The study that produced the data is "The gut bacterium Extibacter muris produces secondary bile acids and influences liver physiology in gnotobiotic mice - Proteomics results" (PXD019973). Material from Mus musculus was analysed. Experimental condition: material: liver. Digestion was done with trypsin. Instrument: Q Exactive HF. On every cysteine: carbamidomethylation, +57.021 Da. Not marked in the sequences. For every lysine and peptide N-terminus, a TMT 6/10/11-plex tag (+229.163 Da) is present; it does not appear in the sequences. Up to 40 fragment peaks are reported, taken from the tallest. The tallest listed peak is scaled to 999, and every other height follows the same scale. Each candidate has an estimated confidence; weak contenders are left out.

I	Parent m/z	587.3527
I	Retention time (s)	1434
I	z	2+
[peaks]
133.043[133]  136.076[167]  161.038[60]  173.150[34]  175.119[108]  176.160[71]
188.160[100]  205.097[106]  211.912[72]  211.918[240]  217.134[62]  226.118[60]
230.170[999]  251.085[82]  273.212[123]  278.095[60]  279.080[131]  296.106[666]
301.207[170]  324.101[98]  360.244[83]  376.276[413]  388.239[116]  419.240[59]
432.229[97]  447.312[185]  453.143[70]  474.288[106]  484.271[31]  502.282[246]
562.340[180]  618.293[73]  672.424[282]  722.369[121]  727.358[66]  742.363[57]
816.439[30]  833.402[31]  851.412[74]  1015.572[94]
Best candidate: ASNPQAK
Assignment confidence: high, 98%
Chemical formula: C45[13C]8H90N12[15N]2O15 | Theoretical neutral mass: 1172.6919 Da | Precursor error: -0.9 ppm | Bonds covered: 5 of 6 | Protein match: Cordon-bleu protein-like 1 (Cobll1, Q3UMF0) | Location: 939-945 | Observed mass: 1172.691 Da | Order taken from the database: P4-Q5
Peak assignments:
y1	376.276
y2	447.312
y4	672.424
b1	301.207
b2	388.239
b3	502.282
b3-H2O	484.271
a1	273.212
a2	360.244
a3	474.288
whole tag	230.170